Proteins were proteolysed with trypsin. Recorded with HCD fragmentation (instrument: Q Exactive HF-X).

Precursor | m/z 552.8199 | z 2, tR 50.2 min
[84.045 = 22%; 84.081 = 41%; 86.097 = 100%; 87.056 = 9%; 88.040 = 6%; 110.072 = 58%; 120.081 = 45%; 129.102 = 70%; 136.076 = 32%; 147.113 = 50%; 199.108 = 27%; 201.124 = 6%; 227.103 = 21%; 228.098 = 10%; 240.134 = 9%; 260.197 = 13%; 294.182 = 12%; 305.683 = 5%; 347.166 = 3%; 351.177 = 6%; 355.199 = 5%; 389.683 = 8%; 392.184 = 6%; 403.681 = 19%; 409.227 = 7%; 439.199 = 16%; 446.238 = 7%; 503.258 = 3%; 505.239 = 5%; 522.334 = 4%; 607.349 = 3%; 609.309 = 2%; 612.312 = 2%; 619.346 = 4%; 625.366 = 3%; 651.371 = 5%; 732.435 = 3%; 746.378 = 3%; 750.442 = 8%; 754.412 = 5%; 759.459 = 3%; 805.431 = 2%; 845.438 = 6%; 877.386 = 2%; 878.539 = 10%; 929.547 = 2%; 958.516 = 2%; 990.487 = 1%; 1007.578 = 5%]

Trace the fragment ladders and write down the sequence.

Precursor at m/z 552.8199 and 2+, hence neutral mass 1103.625 Da.

With water plus a proton (19.018) as the starting point, the y ladder from the C-terminus reads:
y1 147.113: +128.095 = K
y2 260.197: +113.084 = L/I
y4 522.334: +262.137 = tentatively V + Y, order unknown
y5 651.371: +129.037 = E
y6 750.442: +99.071 = V
y7 878.539: +128.097 = K
y8 1007.578: +129.039 = E
What remains between the final y ion and the whole peptide (MH+)? 97.05 = P

Take a proton (1.007) as the start and read the b series from the N-terminus:
b2 227.103: +226.096 = tentatively E + P, order unknown
b3 355.199: +128.096 = K
b(n) 746.378: +391.179 = a stretch that the mass alone does not identify
b(n) 845.438: +99.060 = V
b(n) 958.516: +113.078 = L/I
Gap between the last b ion and the whole peptide (MH+, less water): 128.11 = K

Between the cleavages of b 746.378 and y 522.334, by the precursor mass: 163.07 = Y

Record: peptide PEKVEYVIK, matched; mass 1103.623 Da, calculated. The masses do not tell L from I, so that choice is not read from the ladders.

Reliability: high
Fragment annotation:
147.113,y1
260.197,y2
522.334,y4
651.371,y5
750.442,y6
878.539,y7
1007.578,y8
227.103,b2
355.199,b3
746.378,b6
845.438,b7
958.516,b8
129.102,y1-H2O
732.435,y6-H2O
199.108,a2
392.184,internal VEY
84.045,imm(E-H2O)
84.081,imm(K-NH3)
86.097,imm(L/I)
136.076,imm(Y)